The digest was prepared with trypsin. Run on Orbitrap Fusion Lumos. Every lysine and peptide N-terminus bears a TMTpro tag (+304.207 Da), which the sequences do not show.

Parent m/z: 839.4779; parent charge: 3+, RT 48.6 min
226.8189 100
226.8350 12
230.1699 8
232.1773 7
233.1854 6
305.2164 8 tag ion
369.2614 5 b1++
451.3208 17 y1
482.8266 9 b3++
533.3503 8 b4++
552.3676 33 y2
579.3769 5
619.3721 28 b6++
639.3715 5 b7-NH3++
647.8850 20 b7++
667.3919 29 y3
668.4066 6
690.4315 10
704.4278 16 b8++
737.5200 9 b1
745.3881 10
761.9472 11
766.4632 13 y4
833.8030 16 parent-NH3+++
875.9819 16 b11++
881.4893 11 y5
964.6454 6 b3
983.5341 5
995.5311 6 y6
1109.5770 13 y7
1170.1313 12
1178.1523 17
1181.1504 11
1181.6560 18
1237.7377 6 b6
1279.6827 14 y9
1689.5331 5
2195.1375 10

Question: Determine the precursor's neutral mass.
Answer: It comes to 2515.412 Da, via (m/z − 1.00728) × 3.

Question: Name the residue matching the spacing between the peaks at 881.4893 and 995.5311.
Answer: A difference of 114.0418 is observed; it matches asparagine (N), residue mass 114.0429.

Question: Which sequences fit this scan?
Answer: KVQTGDGINNDVDTK [0.99]

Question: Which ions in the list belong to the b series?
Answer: b1, b3, b4, b6, b7, b8 and b11.

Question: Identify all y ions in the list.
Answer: y1, y2, y3, y4, y5, y6, y7 and y9.

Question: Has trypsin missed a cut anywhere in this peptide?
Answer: missed=1; after K1.